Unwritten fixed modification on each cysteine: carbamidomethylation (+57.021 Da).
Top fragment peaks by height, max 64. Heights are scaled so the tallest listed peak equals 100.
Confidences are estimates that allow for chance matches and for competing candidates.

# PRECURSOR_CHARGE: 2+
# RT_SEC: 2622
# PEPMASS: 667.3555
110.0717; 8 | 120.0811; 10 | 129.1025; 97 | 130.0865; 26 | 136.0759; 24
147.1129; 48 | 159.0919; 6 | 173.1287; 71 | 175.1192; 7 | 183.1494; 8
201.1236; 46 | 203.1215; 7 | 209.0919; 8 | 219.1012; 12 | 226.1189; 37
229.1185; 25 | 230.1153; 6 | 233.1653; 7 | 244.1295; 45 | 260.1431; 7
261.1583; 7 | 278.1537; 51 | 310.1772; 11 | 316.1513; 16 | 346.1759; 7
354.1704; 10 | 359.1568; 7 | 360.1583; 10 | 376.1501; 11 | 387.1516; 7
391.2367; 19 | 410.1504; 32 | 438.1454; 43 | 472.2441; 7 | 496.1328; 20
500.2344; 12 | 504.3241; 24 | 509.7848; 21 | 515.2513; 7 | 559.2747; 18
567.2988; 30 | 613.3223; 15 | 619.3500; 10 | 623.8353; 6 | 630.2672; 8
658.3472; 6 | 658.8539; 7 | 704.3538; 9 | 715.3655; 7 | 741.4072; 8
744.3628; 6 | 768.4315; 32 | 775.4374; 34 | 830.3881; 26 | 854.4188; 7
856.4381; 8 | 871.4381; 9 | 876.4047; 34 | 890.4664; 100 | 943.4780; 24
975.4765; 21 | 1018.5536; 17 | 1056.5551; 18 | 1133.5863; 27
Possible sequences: {"SLDKN[+0.9840]GVDLLMK": "99%"}
Chemical formula: C57H100N14O20S | Calculated monoisotopic mass: 1332.6959 Da | Precursor error: +0.4 ppm | Explained intensity: 65% | Cleavages seen: 10 of 11 | From protein: Actin-related protein 2/3 complex subunit 5 (ARPC5, O15511) | Protein positions: 97-108 | Observed mass: 1332.696 Da | Residues the ladder does not order: G6-V7
Interpreted peaks: y1-H2O 129.1025, y1-NH3 130.0865, y1 147.1129, a2 173.1287, b2 201.1236, internal-LD 229.1185, internal-DK 244.1295, y2-H2O 260.1431, y2 278.1537, b3 316.1513, internal-DKN[+0.9840] 359.1568, internal-N[+0.9840]GVD 387.1516, y3 391.2367, b9^2 472.2441, y4 504.3241, y9^2 509.7848, b5 559.2747, y10^2 567.2988, y5 619.3500, y11^2 623.8353, prec-H2O^2 658.3472, prec-NH3^2 658.8539, b7 715.3655, y7 775.4374, b8 830.3881, y8 890.4664, b9 943.4780, y9 1018.5536, b10 1056.5551, y10 1133.5863

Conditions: Sample species: Homo sapiens. Fragmentation mode: HCD.